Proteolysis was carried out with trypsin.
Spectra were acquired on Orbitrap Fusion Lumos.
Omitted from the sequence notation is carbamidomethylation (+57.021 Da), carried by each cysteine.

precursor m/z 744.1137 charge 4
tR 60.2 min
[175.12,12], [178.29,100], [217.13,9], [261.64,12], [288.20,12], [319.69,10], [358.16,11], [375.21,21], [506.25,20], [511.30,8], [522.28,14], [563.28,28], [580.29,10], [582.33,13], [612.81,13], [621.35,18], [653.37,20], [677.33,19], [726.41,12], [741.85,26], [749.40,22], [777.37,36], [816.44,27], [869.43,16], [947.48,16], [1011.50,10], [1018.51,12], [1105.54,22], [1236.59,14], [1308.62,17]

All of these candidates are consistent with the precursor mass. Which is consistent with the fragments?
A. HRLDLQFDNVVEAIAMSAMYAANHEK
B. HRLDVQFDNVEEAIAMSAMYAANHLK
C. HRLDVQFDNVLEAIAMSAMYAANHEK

Which one? B, HRLDVQFDNVEEAIAMSAMYAANHLK.

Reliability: 0.99
Peaks accounted for: 261.64 b4++, 358.16 internal VEE, 375.21 b6++, 506.25 b8++, 511.30 y4, 522.28 b4, 563.28 b9++, 582.33 y5, 612.81 b10++, 621.35 b5, 653.37 y6, 677.33 b11++, 741.85 b12++, 749.40 b6, 777.37 b13++, 816.44 y7, 869.43 b15++, 947.48 y8, 1011.50 b8, 1018.51 y9, 1105.54 y10, 1236.59 y11